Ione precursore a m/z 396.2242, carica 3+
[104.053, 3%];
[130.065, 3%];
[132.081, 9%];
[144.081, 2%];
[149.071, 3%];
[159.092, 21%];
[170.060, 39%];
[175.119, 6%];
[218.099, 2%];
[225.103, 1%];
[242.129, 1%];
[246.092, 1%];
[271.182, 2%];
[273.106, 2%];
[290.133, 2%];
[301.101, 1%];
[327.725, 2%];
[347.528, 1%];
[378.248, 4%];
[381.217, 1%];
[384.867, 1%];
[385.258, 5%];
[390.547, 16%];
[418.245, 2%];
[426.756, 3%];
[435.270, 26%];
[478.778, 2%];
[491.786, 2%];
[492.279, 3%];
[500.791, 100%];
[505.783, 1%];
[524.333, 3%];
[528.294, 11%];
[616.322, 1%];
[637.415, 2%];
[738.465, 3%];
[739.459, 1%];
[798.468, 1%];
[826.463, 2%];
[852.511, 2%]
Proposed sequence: WMNTIRPLR 0.99
PTMs: none | Theoretical neutral mass: 1185.6441 Da | Intensity explained: 70% | Protein: Large ribosomal subunit protein eL19 (rpl19e, Q6LXD5) | Residues: 94-102 | Measured neutral mass: 1185.651 Da | Stretches of unproven order: P7-L8
Fragment annotation:
- y8++, 500.791
- y7++, 435.270
- imm(W), 159.092
- parent-NH3+++, 390.547
- y1, 175.119
- y3, 385.258
- y6++, 378.248
- y4-NH3, 524.333
- y8-NH3++, 492.279
- y6-NH3, 738.465
- imm(M), 104.053
- y7-NH3++, 426.756
- y5-NH3, 637.415
- y7-NH3, 852.511
- a2, 290.133
- y8-H2O++, 491.786
- y5++, 327.725
- y4++, 271.182
- int MN, 246.092

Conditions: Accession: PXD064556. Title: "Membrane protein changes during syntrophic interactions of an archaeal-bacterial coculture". The study's record names Nitratidesulfovibrio vulgaris str. Hildenborough and Methanococcus maripaludis S2. Recorded for this sample: treatment: monoculture; material: whole cells; medium: CCMA medium, anaerobic, 37 °C; time: stationary phase. Proteolysis: trypsin. The instrument was Orbitrap Exploris 480, and the fragmentation method was HCD.